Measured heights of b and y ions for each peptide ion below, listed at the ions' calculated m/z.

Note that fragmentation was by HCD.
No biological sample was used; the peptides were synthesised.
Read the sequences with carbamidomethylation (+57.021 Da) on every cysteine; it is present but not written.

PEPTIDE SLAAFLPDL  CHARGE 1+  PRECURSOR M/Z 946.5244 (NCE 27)
201.123 4 b2
247.129 3 y2
272.160 19 b3
343.198 45 b4
344.182 100 y3
457.266 43 y4
490.266 82 b5
603.350 31 b6
604.334 2 y5
700.403 1 b7

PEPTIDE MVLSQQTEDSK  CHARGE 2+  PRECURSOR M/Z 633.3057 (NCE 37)
147.113 9 y1
231.116 100 b2
234.145 52 y2
344.200 10 b3
349.172 29 y3
431.232 2 b4
478.214 22 y4
579.262 51 y5
687.349 2 b6
707.321 23 y6
835.379 11 y7
922.411 68 y8
1035.495 44 y9
1134.564 5 y10

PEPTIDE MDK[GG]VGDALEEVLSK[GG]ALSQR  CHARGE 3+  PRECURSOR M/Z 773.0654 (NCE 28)
175.119 18 y1
247.075 7 b2
303.178 15 y2
390.210 69 y3
408.738 5 y6++
452.254 24 y7++
489.213 34 b3
503.294 37 y4
508.796 27 y8++
537.250 9 b9++
558.330 13 y9++
574.331 61 y5
588.281 49 b4
601.772 23 b10++
622.852 6 y10++
645.302 4 b5
651.306 11 b11++
687.373 12 y11++
707.848 5 b12++
743.915 7 y12++
779.433 10 y13++
816.469 35 y6
831.367 7 b7
836.947 8 y14++
865.458 77 y15++
903.501 100 y7
907.951 8 b15++
914.992 43 y16++
944.451 15 b8
964.493 15 b16++
1016.585 69 y8
1036.061 10 y17++
1073.493 11 b9
1093.574 8 y18++
1115.653 14 y9
1202.536 26 b10
1244.696 13 y10
1301.604 17 b11
1373.738 8 y11
1414.688 8 b12

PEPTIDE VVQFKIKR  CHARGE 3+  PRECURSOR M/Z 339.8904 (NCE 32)
175.119 100 y1
199.144 4 b2
272.700 5 y4++
303.214 32 y2
346.234 9 y5++
416.298 50 y3
459.798 6 y7++
544.393 49 y4
691.461 69 y5
819.520 9 y6

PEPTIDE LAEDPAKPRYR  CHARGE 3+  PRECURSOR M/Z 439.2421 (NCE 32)
175.119 2 y1
185.128 6 b2
360.219 1 y5++
395.738 1 y6++
444.264 100 y7++
501.778 6 y8++
566.299 17 y9++
591.336 3 y4
601.817 26 y10++

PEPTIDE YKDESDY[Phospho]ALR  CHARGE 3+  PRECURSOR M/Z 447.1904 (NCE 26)
175.119 33 y1
180.124 3 y3++
268.621 2 b4++
288.203 57 y2
292.166 10 b2
301.639 3 y4++
312.137 4 b5++
359.152 26 y5++
359.240 74 y3
369.651 11 b6++
402.668 16 y6++
407.193 6 b3
491.165 6 b7++
524.703 2 y8++
536.235 8 b4
588.750 100 y9++
602.270 78 y4
623.267 7 b5
717.297 29 y5
738.294 19 b6
804.329 13 y6
933.371 2 y7
981.324 5 b7
1048.398 5 y8
1052.361 2 b8

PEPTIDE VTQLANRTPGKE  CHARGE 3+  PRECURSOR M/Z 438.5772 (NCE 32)
148.060 25 y1
201.123 51 b2
276.155 24 y2
329.182 6 b3
333.177 8 y3
344.193 7 y6++
401.214 16 y7++
430.230 55 y4
436.733 43 y8++
493.275 77 y9++
531.277 11 y5
557.304 28 y10++
607.828 62 y11++
687.378 9 y6
801.421 33 y7
872.458 100 y8
985.543 71 y9

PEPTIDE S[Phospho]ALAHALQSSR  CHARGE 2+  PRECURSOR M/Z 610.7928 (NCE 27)
175.119 12 y1
239.043 8 b2
262.151 5 y2
349.183 15 y3
352.127 30 b3
399.714 72 y7++
423.164 5 b4
435.233 62 y8++
477.242 23 y4
491.775 38 y9++
527.294 24 y10++
560.223 14 b5
590.326 55 y5
631.260 4 b6
661.363 100 y6
744.344 4 b7
798.422 92 y7
869.459 69 y8